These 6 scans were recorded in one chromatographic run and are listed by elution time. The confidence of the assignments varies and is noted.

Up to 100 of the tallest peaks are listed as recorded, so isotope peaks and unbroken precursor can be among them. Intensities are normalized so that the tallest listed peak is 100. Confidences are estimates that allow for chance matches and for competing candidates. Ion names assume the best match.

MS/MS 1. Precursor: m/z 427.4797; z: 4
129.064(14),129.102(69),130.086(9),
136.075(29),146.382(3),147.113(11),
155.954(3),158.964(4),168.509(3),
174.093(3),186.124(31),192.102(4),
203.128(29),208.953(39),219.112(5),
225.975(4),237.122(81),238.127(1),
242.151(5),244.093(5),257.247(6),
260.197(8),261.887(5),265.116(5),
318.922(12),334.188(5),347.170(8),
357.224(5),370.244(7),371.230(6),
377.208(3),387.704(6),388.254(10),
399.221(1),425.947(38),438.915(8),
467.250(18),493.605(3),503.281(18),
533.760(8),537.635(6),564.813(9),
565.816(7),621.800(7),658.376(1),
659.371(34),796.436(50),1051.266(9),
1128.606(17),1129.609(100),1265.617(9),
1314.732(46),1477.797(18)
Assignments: 147.113 = y1+ +K, 260.197 = y2+ +L, 388.254 = y3+ +Q, 503.281 = y4+ +N(deam), 659.371 = y6+ +GV, 796.436 = y7+ +H, 467.250 = y8++ +H, 1129.609 = y10+ +PV, 377.208 = y10+++, 1314.732 = y12+ +GK, 438.915 = y12+++, 1477.797 = y13+ +Y, 129.064 = b2+ +GA, 387.704 = b8++, 129.102 = y1-H2O+, 130.086 = y1-NH3+, 370.244 = y3-H2O+, 371.230 = y3-NH3+, 186.124 = int GK, 237.122 = int TY-CO, 242.151 = int QL, 244.093 = int N(deam)Q, 265.116 = int TY, 334.188 = int PVH, 136.075 = Imm-Y, 238.127 = int TY-CO iso1
Likeliest peptide: GATYGKPVHHGVN(deam)QLK - 99%
Mods: deamidation on N13 | Taxon: Homo sapiens | Neutral mass: 1705.890 Da

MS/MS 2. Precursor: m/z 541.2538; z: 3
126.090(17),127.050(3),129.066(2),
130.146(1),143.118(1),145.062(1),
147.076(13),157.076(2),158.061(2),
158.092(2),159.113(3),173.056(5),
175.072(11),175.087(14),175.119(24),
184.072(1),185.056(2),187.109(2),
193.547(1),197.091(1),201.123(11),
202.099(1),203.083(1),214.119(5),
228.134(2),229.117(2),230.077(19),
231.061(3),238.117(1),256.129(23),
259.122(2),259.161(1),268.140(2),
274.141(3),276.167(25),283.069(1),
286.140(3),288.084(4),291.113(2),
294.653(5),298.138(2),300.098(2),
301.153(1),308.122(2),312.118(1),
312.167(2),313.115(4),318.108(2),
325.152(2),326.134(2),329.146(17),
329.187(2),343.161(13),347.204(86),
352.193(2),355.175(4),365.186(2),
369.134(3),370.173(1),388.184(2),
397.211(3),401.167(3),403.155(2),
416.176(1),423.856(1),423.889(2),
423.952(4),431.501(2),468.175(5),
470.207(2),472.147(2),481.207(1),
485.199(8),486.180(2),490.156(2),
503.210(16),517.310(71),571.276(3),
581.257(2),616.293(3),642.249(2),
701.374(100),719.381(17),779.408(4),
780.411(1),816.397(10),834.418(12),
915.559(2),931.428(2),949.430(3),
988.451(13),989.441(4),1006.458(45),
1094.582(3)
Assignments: 175.119 = y1+ +R, 276.167 = y2+ +T, 347.204 = y3+ +A, 719.381 = y5+ +WK(cm), 834.418 = y6+ +D, 949.430 = y7+ +D, 1006.458 = y8+ +G, 175.072 = b2+ +SS, 274.141 = b3+ +V, 388.184 = b4+ +N, 503.210 = b5+ +D, 616.293 = b6+ +I, 158.092 = y1-NH3+, 701.374 = y5-H2O+, 816.397 = y6-H2O+, 931.428 = y7-H2O+, 988.451 = y8-H2O+, 989.441 = y8-NH3+, 256.129 = b3-H2O+, 370.173 = b4-H2O+, 485.199 = b5-H2O+, 486.180 = b5-NH3+, 147.076 = a2+, 145.062 = int GD-CO, 159.113 = int SV-CO, 173.056 = int GD, 187.109 = int SV, 201.123 = int DI-CO, 214.119 = int VN, 229.117 = int DI, 230.077 = int ND, 231.061 = int DD, 286.140 = int DIG, 288.084 = int GDD, 301.153 = int SVN, 329.146 = int VND, 343.161 = int NDI, 401.167 = int DIGD, 416.176 = int SVND
Likeliest peptide: SSVNDIGDDWK(cm)ATR - 75%
Neutral mass: 1620.740 Da

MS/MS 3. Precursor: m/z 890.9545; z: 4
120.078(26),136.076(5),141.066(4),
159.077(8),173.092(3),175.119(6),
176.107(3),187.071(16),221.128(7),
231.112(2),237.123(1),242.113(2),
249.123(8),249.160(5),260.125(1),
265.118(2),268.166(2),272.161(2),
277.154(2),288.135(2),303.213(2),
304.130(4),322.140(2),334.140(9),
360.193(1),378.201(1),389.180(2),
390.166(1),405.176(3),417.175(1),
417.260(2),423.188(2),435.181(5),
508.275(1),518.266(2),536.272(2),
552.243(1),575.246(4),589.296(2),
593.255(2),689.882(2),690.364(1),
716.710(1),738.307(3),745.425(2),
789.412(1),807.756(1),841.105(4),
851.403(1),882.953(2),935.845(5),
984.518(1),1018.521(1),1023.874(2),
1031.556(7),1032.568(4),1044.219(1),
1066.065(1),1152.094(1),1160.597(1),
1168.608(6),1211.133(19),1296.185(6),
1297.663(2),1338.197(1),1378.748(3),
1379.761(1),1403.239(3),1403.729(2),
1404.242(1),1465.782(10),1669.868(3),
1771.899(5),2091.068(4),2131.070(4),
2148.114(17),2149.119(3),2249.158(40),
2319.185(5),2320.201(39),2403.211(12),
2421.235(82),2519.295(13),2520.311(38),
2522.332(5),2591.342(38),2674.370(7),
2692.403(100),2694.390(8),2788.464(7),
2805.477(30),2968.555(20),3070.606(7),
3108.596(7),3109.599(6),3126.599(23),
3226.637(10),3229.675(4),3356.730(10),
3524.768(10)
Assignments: 175.119 = y1+ +R, 303.213 = y2+ +K, 417.260 = y3+ +N, 745.425 = y6+ +NTI, 1031.556 = y9+ +GTQ, 1168.608 = y10+ +H, 1378.748 = y12+ +PL, 689.882 = y12++, 1465.782 = y13+ +S, 2148.114 = y19+, 716.710 = y19+++, 2249.158 = y20+ +T, 2320.201 = y21+ +A, 1160.597 = y21++, 2421.235 = y22+ +T, 1211.133 = y22++, 807.756 = y22+++, 2520.311 = y23+ +V, 2591.342 = y24+ +A, 1296.185 = y24++, 2692.403 = y25+ +T, 2805.477 = y26+ +I, 1403.239 = y26++, 935.845 = y26+++, 2968.555 = y27+ +Y, 1023.874 = y28+++ +T, 3126.599 = y29+ +G, 187.071 = b2+ +GE, 334.140 = b3+ +F, 435.181 = b4+ +T, 593.255 = b6+ +GT, 789.412 = y14-NH3++, 2131.070 = y19-NH3+, 1066.065 = y19-NH3++, 1152.094 = y21-NH3++, 2403.211 = y22-H2O+, 2674.370 = y25-H2O+, 1338.197 = y25-NH3++, 2788.464 = y26-NH3+, 3108.596 = y29-H2O+, 3356.730 = y31-H2O+, 417.175 = b4-H2O+, 575.246 = b6-H2O+, 738.307 = b7-H2O+, 851.403 = b8-H2O+, 159.077 = a2+, 173.092 = int TA, 221.128 = int FT-CO, 231.112 = int FT-H2O, 237.123 = int TY-CO, 242.113 = int ATS(-h2o), 249.123 = int FT, 249.160 = int YI-CO, 260.125 = int TGT, 265.118 = int TY, 272.161 = int TAV, 277.154 = int YI, 304.130 = int GTY-H2O, 322.140 = int GTY, 360.193 = int TYI-H2O, 378.201 = int TYI, 423.188 = int TGTY, 120.078 = Imm-F, 136.076 = Imm-Y, 1032.568 = y9+ iso1, 1379.761 = y12+ iso1, 1403.729 = y26++ iso1, 1404.242 = y26++ iso2, 2149.119 = y19+ iso1, 3109.599 = y29-H2O+ iso1
Likeliest peptide: GEFTGTYITAVTATS(-h2o)NEIKESPLHGTQNTINKR - 35% / GEFTGTYITAVTATSNE(-h2o)IKESPLHGTQNTINKR - 25% / GEFTGTYITAVTATSNEIKE(-h2o)SPLHGTQNTINKR - 20% / GEFTGTYITAVTAT(-h2o)SNEIKESPLHGTQNTINKR - 5%
The fragments leave the site open.
Taxon: Gallus gallus | Neutral mass: 3559.789 Da

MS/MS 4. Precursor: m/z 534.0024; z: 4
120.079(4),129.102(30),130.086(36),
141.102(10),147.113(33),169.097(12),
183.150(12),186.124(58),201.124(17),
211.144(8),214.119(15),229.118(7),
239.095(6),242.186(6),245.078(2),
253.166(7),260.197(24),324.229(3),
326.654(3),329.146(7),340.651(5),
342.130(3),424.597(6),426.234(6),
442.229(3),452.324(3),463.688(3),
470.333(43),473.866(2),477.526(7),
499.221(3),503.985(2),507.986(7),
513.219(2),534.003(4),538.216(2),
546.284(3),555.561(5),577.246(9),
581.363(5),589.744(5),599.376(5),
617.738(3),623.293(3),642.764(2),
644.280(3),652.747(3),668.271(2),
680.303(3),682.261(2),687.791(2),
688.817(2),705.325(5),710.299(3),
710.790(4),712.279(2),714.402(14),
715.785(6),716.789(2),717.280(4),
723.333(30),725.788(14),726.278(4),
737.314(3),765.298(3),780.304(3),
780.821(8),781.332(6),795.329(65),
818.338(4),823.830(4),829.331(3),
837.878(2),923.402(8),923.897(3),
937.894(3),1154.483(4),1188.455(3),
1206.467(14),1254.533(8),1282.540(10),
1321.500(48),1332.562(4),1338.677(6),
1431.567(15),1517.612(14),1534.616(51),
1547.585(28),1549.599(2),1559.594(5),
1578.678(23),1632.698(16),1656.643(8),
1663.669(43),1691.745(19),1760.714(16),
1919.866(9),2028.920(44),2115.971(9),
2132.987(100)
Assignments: 147.113 = y1+ +K, 260.197 = y2+ +L, 470.333 = y4+ +PI, 599.376 = y5+ +E, 714.402 = y6+ +D, 426.234 = y7++ +H, 1338.677 = y11+, 1578.678 = y13+ +SD(ca), 1691.745 = y14+ +L, 1919.866 = y16+ +DL, 214.119 = b2+ +NV, 329.146 = b3+ +D, 442.229 = b4+ +L, 1282.540 = b11+, 710.299 = b12++ +H, 1534.616 = b13+ +D, 1663.669 = b14+ +E, 1760.714 = b15+ +P, 129.102 = y1-H2O+, 130.086 = y1-NH3+, 242.186 = y2-H2O+, 452.324 = y4-H2O+, 581.363 = y5-H2O+, 737.314 = y12-H2O++, 781.332 = y13-NH3++, 837.878 = y14-NH3++, 186.124 = a2+, 1254.533 = a11+, 534.003 = precursor++++, 2132.987 = precursor+, 183.150 = int PI-CO, 201.124 = int LS, 211.144 = int PI, 229.118 = int DL, 245.078 = int DE, 324.229 = int PIL, 342.130 = int DEP
Likeliest peptide: NVDLLSDMVQEHDEPILK + a calcium ion in place of two protons (+37.947 Da) (site open) - 90%
Neutral mass: 2131.980 Da

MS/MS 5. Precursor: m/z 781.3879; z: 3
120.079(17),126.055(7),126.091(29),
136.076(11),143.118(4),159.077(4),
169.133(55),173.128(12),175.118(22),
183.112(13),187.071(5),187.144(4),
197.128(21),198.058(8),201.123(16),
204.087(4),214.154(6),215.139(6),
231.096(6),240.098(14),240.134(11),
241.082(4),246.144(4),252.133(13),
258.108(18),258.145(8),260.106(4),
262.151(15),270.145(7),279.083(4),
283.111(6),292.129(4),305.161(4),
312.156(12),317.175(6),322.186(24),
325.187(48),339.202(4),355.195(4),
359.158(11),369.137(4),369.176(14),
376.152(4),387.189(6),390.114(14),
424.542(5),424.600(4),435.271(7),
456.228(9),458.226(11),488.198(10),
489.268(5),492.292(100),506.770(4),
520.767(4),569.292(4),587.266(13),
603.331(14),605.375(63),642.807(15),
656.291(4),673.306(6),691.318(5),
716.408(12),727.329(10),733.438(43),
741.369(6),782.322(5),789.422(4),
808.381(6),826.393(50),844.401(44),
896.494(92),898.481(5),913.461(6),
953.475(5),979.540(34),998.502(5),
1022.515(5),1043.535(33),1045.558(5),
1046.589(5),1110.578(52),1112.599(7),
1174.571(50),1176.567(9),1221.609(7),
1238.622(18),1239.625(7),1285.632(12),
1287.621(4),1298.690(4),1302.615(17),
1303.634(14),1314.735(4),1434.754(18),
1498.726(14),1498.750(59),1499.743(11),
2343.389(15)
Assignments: 175.118 = y1+ +R, 322.186 = y2+ +F, 435.271 = y3+ +L, 492.292 = y4+ +G, 605.375 = y5+ +I, 733.438 = y6+ +Q, 896.494 = y7+ +Y, 1043.535 = y8+ +M(ox), 1174.571 = y9+ +M, 1498.750 = y12+ +PVQ, 201.123 = b2+ +VT, 458.226 = b4+ +EQ, 587.266 = b5+ +E, 844.401 = b7+ +SK(ac), 520.767 = b9++ +PV, 305.161 = y2-NH3+, 716.408 = y6-NH3+, 1110.578 = y9-CH4SO+, 1434.754 = y12-CH4SO+, 741.369 = y12-NH3++, 183.112 = b2-H2O+, 312.156 = b3-H2O+, 656.291 = b6-H2O+, 826.393 = b7-H2O+, 1022.515 = b9-H2O+, 173.128 = a2+, 169.133 = int PV-CO, 197.128 = int PV, 231.096 = int TE, 240.098 = int EQ-H2O, 240.134 = int SK(ac)-H2O, 258.108 = int EQ, 258.145 = int SK(ac), 260.106 = int QM, 279.083 = int MM(ox), 292.129 = int YQ, 325.187 = int PVQ, 355.195 = int SK(ac)P, 359.158 = int TEQ, 369.176 = int ESK(ac)-H2O, 387.189 = int ESK(ac), 456.228 = int PVQM, 488.198 = int TEQE, 120.079 = Imm-F, 126.091 = Imm-K(ac)-NH3, 136.076 = Imm-Y, 143.118 = Imm-K(ac), 1499.743 = y12+ iso1
Likeliest peptide: VTEQESK(ac)PVQMM(ox)YQIGLFR - 90%
Mods: acetylation on K7 and oxidation on M12 | Taxon: Gallus gallus | Neutral mass: 2341.142 Da

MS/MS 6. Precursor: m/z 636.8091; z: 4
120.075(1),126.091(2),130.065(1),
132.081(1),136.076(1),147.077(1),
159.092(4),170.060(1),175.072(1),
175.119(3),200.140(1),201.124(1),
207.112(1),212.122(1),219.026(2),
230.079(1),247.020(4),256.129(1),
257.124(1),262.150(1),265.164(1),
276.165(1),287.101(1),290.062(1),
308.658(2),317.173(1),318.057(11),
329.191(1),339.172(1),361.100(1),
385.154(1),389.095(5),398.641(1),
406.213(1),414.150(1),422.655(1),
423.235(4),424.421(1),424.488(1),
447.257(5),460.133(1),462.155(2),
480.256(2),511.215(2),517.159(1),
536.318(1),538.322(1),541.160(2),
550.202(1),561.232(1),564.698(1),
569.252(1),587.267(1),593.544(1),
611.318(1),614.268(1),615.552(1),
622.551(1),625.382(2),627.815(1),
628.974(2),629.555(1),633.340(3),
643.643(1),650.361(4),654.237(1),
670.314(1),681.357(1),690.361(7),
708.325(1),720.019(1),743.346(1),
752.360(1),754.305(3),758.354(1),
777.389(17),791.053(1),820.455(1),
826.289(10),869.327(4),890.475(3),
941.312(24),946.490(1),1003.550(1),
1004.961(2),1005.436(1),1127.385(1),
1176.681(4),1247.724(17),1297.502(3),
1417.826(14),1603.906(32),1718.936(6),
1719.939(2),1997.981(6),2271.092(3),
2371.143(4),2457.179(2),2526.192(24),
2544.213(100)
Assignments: none
Likeliest peptide: not identified
Neutral mass: 2543.207 Da

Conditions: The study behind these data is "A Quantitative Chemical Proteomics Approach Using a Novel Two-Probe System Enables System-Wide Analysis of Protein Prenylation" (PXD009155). Organisms in this study: Homo sapiens and Mus musculus. The protease used was trypsin. Acquisition was done on Q Exactive.